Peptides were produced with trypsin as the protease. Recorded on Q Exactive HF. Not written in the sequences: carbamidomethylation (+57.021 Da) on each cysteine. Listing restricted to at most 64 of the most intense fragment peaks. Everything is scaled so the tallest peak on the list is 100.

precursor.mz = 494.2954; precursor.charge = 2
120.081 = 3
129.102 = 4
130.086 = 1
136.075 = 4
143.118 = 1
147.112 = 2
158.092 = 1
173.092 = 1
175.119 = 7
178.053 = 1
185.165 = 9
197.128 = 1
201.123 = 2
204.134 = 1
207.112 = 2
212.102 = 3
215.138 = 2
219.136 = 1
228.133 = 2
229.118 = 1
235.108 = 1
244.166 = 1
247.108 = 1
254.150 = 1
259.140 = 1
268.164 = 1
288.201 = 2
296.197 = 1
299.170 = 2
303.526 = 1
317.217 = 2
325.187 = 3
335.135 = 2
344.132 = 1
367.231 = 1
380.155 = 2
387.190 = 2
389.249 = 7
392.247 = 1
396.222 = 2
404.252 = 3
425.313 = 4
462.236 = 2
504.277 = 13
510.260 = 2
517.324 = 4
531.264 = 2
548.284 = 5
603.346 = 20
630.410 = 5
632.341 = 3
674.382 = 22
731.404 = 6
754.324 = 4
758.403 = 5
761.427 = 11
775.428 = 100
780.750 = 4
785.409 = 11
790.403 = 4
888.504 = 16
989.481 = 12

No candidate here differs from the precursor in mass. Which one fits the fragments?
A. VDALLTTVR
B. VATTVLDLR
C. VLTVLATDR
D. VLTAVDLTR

Answer: D (VLTAVDLTR). Match counts for b and y ions: 2 for A, 3 for B, 5 for C and 7 for D.

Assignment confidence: very strong, 99%
Peaks accounted for:
158.092 y1-NH3
173.092 int TA
175.119 y1
185.165 a2
197.128 int LT-H2O
201.123 int DL-CO
215.138 int LT
229.118 int DL
259.140 y2-NH3
296.197 b3-H2O
367.231 b4-H2O
389.249 y3
504.277 y4
603.346 y5
674.382 y6
758.403 y7-NH3
775.428 y7
888.504 y8